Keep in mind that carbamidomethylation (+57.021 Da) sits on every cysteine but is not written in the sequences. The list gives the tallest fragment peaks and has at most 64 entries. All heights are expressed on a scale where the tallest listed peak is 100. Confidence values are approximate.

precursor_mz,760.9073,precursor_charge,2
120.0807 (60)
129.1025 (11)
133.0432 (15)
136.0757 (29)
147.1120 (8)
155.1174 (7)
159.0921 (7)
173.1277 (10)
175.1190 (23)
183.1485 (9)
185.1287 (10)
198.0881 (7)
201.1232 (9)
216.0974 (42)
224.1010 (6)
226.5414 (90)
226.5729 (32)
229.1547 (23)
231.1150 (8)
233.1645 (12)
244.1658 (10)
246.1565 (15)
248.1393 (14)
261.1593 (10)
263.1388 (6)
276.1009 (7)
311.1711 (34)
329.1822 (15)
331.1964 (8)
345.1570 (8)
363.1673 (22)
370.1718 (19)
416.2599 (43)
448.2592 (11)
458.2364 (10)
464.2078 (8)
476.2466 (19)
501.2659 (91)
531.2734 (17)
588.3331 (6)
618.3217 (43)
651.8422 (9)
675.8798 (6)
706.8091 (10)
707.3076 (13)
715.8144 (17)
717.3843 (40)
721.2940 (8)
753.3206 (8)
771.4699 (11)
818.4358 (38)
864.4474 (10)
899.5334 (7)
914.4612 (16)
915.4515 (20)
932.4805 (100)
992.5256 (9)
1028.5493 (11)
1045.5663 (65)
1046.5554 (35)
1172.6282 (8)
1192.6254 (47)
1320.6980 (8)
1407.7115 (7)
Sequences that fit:
1. ISQFLNTVSDGIAR (firm, 99%)
Modified residues: none
Theoretical neutral mass: 1519.7995 Da
Mass error: +0.4 ppm
Share of listed intensity explained: 56%
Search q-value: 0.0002
Source protein: Chemotaxis protein (CBS1_00680, A0ABX5QQ50)
Position in protein: 477-490
Species: Fervidobacterium changbaicum
Neutral mass: 1519.800 Da
Identified fragments:
120.08,imm. F
173.13,a_2
175.12,y_1
185.13,internal-IA
198.09,internal-SQ-H2O
201.12,b_2
216.10,internal-SQ
233.16,internal-FL-CO
246.16,y_2
261.16,internal-FL
311.17,b_3-H2O
329.18,b_3
345.16,internal-SQF-H2O
363.17,internal-SQF
416.26,y_4
458.24,b_4-H2O
476.25,b_4
618.32,y_6
651.84,y_12-H2O 2+
717.38,y_7
818.44,y_8
914.46,y_9-H2O
915.45,y_9-NH3
932.48,y_9
1028.55,y_10-NH3
1045.57,y_10
1192.63,y_11
1320.70,y_12
1407.71,y_13

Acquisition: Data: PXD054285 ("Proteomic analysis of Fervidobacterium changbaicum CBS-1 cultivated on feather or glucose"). The sample was sourced from Fervidobacterium changbaicum. The sample was digested using trypsin. Acquired on Orbitrap Exploris 480.